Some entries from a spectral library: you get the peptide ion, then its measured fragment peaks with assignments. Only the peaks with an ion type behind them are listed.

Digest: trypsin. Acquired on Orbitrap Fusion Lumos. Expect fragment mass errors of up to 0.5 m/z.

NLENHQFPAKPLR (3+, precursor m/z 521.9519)
110.14	14	H immonium
120.08	22	F immonium
175.19	33	y1
200.13	79	a2
228.04	17	b2
368.16	12	y3-NH3
385.24	75	y3
403.22	13	y10^3+
491.20	17	b8^2+
513.17	39	y4
547.25	23	y9^2+
584.25	20	y5
604.27	34	y10^2+
659.79	18	y11-H2O^2+
664.32	16	y6-NH3
668.82	50	y11^2+
681.36	100	y6
828.48	36	y7
956.54	15	y8
Estimated probability: 99%

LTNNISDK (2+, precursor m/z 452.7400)
129.14	25	y1-H2O
147.09	23	y1
187.12	74	a2
197.23	11	b2-H2O
215.19	33	b2
262.09	18	y2
311.25	7	b3-H2O
349.23	90	y3
415.19	10	a4
426.19	8	b4-NH3
443.36	12	b4
462.18	26	y4
576.32	34	y5
673.25	20	y6-NH3
690.31	92	y6
773.34	9	y7-H2O
791.39	100	y7
Estimated probability: 99%

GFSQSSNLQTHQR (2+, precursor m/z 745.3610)
120.14	42	F immonium
175.07	44	y1
177.13	100	a2
205.03	66	b2
273.99	31	b3-H2O
292.09	27	b3
303.17	49	y2
440.25	33	y3
448.81	26	y7^2+
535.84	28	y9^2+
541.27	98	y4
643.21	25	y11^2+
669.28	76	y5
782.57	19	y6
896.30	57	y7
1187.66	23	b11
Estimated probability: 99%

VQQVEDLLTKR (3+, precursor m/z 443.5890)
175.14	41	y1
200.18	26	a2
210.10	10	b2-H2O
211.12	36	y5^3+ or b2-NH3
228.14	45	b2
303.16	28	y2
315.72	25	y5^2+
339.14	11	b3-NH3
356.23	9	b3
373.26	14	y6^2+
404.27	100	y3
428.77	28	y7-H2O^2+
454.16	10	b8-H2O^2+
455.18	19	b4
487.21	15	y8^2+
517.33	73	y4
542.45	67	y9-H2O^2+
606.50	33	y10-H2O^2+
630.45	58	y5
745.38	58	y6
874.44	94	y7
973.56	12	y8
Estimated probability: 99%